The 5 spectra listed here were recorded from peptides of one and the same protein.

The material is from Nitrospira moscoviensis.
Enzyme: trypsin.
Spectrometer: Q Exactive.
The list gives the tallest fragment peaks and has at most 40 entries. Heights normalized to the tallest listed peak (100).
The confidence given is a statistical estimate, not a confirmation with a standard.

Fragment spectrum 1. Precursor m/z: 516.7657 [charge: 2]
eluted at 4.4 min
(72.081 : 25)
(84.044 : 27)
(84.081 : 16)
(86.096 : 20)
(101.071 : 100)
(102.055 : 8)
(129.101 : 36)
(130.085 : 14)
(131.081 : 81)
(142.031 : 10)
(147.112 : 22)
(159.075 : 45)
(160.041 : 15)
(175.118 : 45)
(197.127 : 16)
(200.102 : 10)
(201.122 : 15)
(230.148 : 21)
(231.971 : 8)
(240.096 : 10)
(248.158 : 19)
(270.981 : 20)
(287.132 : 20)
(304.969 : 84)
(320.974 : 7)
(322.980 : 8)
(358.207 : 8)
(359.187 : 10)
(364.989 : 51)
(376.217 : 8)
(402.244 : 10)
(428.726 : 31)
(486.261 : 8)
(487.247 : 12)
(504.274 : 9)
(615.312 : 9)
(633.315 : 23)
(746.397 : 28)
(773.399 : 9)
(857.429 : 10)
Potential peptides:
1) SAQLEQQTK (firm, 99%)
Ion assignments:
(72.081 : 25) (?)
(84.044 : 27) (Imm-E-H2O)
(84.081 : 16) (Imm-K-NH3)
(86.096 : 20) (Imm-L/I)
(101.071 : 100) (Imm-Q)
(102.055 : 8) (Imm-E)
(129.101 : 36) (y1-H2O)
(130.085 : 14) (y1-NH3)
(131.081 : 81) (a2)
(142.031 : 10) (?)
(147.112 : 22) (y1)
(159.075 : 45) (b2)
(160.041 : 15) (?)
(175.118 : 45) (?)
(197.127 : 16) (?)
(200.102 : 10) (int AQ)
(201.122 : 15) (?)
(230.148 : 21) (y2-H2O)
(231.971 : 8) (?)
(240.096 : 10) (?)
(248.158 : 19) (y2)
(270.981 : 20) (?)
(287.132 : 20) (b3)
(304.969 : 84) (?)
(320.974 : 7) (?)
(322.980 : 8) (?)
(358.207 : 8) (y3-H2O)
(359.187 : 10) (y3-NH3)
(364.989 : 51) (?)
(376.217 : 8) (y3)
(402.244 : 10) (?)
(428.726 : 31) (y7-H2O^2)
(486.261 : 8) (y4-H2O)
(487.247 : 12) (y4-NH3)
(504.274 : 9) (y4)
(615.312 : 9) (?)
(633.315 : 23) (y5)
(746.397 : 28) (y6)
(773.399 : 9) (?)
(857.429 : 10) (y7-NH3)

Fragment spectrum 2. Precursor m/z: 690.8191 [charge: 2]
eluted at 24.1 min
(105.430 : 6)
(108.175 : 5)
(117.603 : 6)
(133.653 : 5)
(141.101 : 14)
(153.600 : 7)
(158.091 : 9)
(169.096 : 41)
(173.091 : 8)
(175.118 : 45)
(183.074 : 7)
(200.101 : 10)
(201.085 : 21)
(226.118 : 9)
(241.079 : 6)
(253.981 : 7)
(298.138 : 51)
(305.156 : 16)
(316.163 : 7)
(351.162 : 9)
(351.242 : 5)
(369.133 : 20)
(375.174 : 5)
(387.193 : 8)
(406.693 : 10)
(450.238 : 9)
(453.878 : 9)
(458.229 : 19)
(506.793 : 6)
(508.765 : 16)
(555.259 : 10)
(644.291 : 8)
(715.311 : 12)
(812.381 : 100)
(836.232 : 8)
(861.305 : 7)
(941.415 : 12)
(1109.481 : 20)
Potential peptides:
1) EAAPAEPAGEAPDR (firm, 99%)
Ion assignments:
(105.430 : 6) (?)
(108.175 : 5) (?)
(117.603 : 6) (?)
(133.653 : 5) (?)
(141.101 : 14) (int AP-CO)
(153.600 : 7) (?)
(158.091 : 9) (y1-NH3)
(169.096 : 41) (int AP)
(173.091 : 8) (a2)
(175.118 : 45) (y1)
(183.074 : 7) (b2-H2O)
(200.101 : 10) (?)
(201.085 : 21) (b2)
(226.118 : 9) (int PAG)
(241.079 : 6) (?)
(253.981 : 7) (?)
(298.138 : 51) (int PAE)
(305.156 : 16) (?)
(316.163 : 7) (?)
(351.162 : 9) (b4-H2O)
(351.242 : 5) (?)
(369.133 : 20) (?)
(375.174 : 5) (?)
(387.193 : 8) (y3)
(406.693 : 10) (y8^2)
(450.238 : 9) (?)
(453.878 : 9) (?)
(458.229 : 19) (y4)
(506.793 : 6) (?)
(508.765 : 16) (?)
(555.259 : 10) (y11^2)
(644.291 : 8) (y6)
(715.311 : 12) (?)
(812.381 : 100) (y8)
(836.232 : 8) (?)
(861.305 : 7) (?)
(941.415 : 12) (y9)
(1109.481 : 20) (?)

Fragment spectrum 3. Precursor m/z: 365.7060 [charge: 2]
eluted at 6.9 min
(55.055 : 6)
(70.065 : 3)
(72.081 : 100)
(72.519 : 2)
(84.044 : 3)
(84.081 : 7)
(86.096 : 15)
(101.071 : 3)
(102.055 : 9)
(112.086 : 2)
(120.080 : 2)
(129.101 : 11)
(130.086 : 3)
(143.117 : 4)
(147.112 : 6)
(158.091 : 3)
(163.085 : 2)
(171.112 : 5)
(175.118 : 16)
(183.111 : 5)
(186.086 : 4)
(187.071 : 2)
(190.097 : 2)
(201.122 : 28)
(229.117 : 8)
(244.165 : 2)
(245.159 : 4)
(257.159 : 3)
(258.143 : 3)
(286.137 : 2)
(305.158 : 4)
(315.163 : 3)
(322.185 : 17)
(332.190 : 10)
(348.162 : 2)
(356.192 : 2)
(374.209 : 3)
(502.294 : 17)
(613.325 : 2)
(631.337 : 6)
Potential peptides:
1) VEGLGQK (firm, 99%)
Ion assignments:
(55.055 : 6) (?)
(70.065 : 3) (?)
(72.081 : 100) (Imm-V)
(72.519 : 2) (?)
(84.044 : 3) (Imm-E-H2O)
(84.081 : 7) (Imm-K-NH3)
(86.096 : 15) (Imm-L/I)
(101.071 : 3) (Imm-Q)
(102.055 : 9) (Imm-E)
(112.086 : 2) (?)
(120.080 : 2) (?)
(129.101 : 11) (y1-H2O)
(130.086 : 3) (y1-NH3)
(143.117 : 4) (int GL-CO)
(147.112 : 6) (y1)
(158.091 : 3) (int GQ-CO)
(163.085 : 2) (?)
(171.112 : 5) (int GL)
(175.118 : 16) (?)
(183.111 : 5) (?)
(186.086 : 4) (int GQ)
(187.071 : 2) (int EG)
(190.097 : 2) (?)
(201.122 : 28) (a2)
(229.117 : 8) (b2)
(244.165 : 2) (?)
(245.159 : 4) (?)
(257.159 : 3) (y2-H2O)
(258.143 : 3) (a3)
(286.137 : 2) (b3)
(305.158 : 4) (?)
(315.163 : 3) (y3-NH3)
(322.185 : 17) (?)
(332.190 : 10) (y3)
(348.162 : 2) (?)
(356.192 : 2) (int GLGQ)
(374.209 : 3) (?)
(502.294 : 17) (y5)
(613.325 : 2) (y6-H2O)
(631.337 : 6) (y6)

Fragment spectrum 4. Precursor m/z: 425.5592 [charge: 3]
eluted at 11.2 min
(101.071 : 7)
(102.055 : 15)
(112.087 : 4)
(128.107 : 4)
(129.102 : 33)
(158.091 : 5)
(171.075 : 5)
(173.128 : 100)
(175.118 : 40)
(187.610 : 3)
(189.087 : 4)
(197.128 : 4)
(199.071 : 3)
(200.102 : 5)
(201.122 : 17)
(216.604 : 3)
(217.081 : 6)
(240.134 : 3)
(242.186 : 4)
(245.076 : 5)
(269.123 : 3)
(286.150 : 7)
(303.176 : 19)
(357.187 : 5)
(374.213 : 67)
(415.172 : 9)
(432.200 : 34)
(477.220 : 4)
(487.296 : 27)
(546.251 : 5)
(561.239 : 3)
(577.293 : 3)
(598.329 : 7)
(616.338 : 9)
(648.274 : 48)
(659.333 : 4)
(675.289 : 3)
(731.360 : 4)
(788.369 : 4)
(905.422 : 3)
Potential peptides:
1) IKQSSDELAQR (firm, 98%)
Ion assignments:
(101.071 : 7) (Imm-Q)
(102.055 : 15) (Imm-E)
(112.087 : 4) (Imm-R-NH3)
(128.107 : 4) (?)
(129.102 : 33) (?)
(158.091 : 5) (y1-NH3)
(171.075 : 5) (?)
(173.128 : 100) (?)
(175.118 : 40) (y1)
(187.610 : 3) (y3^2)
(189.087 : 4) (?)
(197.128 : 4) (?)
(199.071 : 3) (?)
(200.102 : 5) (?)
(201.122 : 17) (?)
(216.604 : 3) (?)
(217.081 : 6) (?)
(240.134 : 3) (?)
(242.186 : 4) (b2)
(245.076 : 5) (?)
(269.123 : 3) (?)
(286.150 : 7) (y2-NH3)
(303.176 : 19) (y2)
(357.187 : 5) (y3-NH3)
(374.213 : 67) (y3)
(415.172 : 9) (?)
(432.200 : 34) (?)
(477.220 : 4) (?)
(487.296 : 27) (y4)
(546.251 : 5) (?)
(561.239 : 3) (?)
(577.293 : 3) (?)
(598.329 : 7) (y5-H2O)
(616.338 : 9) (y5)
(648.274 : 48) (?)
(659.333 : 4) (b6)
(675.289 : 3) (?)
(731.360 : 4) (y6)
(788.369 : 4) (b7)
(905.422 : 3) (y8)

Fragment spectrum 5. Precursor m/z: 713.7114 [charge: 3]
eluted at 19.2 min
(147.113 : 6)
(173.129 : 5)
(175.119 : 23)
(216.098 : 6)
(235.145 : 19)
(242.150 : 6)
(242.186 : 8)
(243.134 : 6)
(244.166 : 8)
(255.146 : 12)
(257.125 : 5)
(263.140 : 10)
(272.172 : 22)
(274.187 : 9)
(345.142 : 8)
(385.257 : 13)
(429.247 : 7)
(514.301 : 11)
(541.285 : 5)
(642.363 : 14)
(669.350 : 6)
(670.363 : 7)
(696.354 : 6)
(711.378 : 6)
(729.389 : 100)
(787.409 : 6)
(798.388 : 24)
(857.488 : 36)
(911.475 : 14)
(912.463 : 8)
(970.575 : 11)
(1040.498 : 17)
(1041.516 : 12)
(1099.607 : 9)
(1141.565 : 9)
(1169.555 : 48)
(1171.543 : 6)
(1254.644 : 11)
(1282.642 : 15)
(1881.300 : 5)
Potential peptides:
1) GAQQRQELEELKSQEIPR (firm, 99%)
Ion assignments:
(147.113 : 6) (?)
(173.129 : 5) (?)
(175.119 : 23) (y1)
(216.098 : 6) (int SQ)
(235.145 : 19) (?)
(242.150 : 6) (?)
(242.186 : 8) (int LK)
(243.134 : 6) (int EL)
(244.166 : 8) (?)
(255.146 : 12) (y2-NH3)
(257.125 : 5) (b3)
(263.140 : 10) (?)
(272.172 : 22) (y2)
(274.187 : 9) (?)
(345.142 : 8) (int SQE)
(385.257 : 13) (y3)
(429.247 : 7) (y7^2)
(514.301 : 11) (y4)
(541.285 : 5) (b5)
(642.363 : 14) (y5)
(669.350 : 6) (b6)
(670.363 : 7) (?)
(696.354 : 6) (?)
(711.378 : 6) (y6-H2O)
(729.389 : 100) (y6)
(787.409 : 6) (?)
(798.388 : 24) (b7)
(857.488 : 36) (y7)
(911.475 : 14) (b8)
(912.463 : 8) (?)
(970.575 : 11) (y8)
(1040.498 : 17) (?)
(1041.516 : 12) (?)
(1099.607 : 9) (y9)
(1141.565 : 9) (a10)
(1169.555 : 48) (b10)
(1171.543 : 6) (?)
(1254.644 : 11) (a11)
(1282.642 : 15) (b11)
(1881.300 : 5) (?)

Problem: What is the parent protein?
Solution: Putative Tol-Pal system protein YbgF (Modular protein) (NITMOv2_3694, A0A0K2GGL8).

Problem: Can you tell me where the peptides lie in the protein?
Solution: IKQSSDELAQR (53-63), GAQQRQELEELKSQEIPR (64-81), SAQLEQQTK (107-115), VEGLGQK (304-310), EAAPAEPAGEAPDR (393-406).

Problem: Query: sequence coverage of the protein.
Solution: They cover 11% of the protein, 59 of its 529 residues.